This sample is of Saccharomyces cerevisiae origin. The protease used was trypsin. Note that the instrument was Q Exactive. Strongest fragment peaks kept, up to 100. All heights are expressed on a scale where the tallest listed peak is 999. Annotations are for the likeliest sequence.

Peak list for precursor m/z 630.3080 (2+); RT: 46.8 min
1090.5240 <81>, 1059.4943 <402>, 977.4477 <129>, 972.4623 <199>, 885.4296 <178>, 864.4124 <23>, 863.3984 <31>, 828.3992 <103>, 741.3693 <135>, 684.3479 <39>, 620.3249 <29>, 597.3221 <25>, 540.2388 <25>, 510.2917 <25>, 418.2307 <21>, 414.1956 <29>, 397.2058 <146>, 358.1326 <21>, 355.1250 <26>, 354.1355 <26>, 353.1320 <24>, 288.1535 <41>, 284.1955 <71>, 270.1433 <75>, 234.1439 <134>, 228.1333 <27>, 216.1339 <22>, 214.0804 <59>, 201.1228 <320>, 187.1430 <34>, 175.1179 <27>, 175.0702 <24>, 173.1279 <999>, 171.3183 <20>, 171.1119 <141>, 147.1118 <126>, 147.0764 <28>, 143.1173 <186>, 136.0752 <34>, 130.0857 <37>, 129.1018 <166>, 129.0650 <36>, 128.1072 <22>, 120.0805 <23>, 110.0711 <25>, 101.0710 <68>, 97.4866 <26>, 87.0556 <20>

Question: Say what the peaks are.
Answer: 147.1118 [y1], 234.1439 [y2], 397.2058 [y3], 510.2917 [y4], 597.3221 [y5], 684.3479 [y6], 741.3693 [y7], 828.3992 [y8], 885.4296 [y9], 972.4623 [y10], 1059.4943 [y11], 201.1228 [b2], 288.1535 [b3], 863.3984 [b10], 129.1018 [y1-H2O], 130.0857 [y1-NH3], 216.1339 [y2-H2O], 270.1433 [b3-H2O], 414.1956 [b5-H2O], 173.1279 [a2], 147.0764 [internal-SS-CO], 175.0702 [internal-SS], 136.0752 [Imm-Y]

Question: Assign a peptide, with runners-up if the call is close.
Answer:
1. SLSSGSGSSIYSK [very strong]

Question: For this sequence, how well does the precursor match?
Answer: Error -2.1 ppm vs. calculated m/z 630.3093.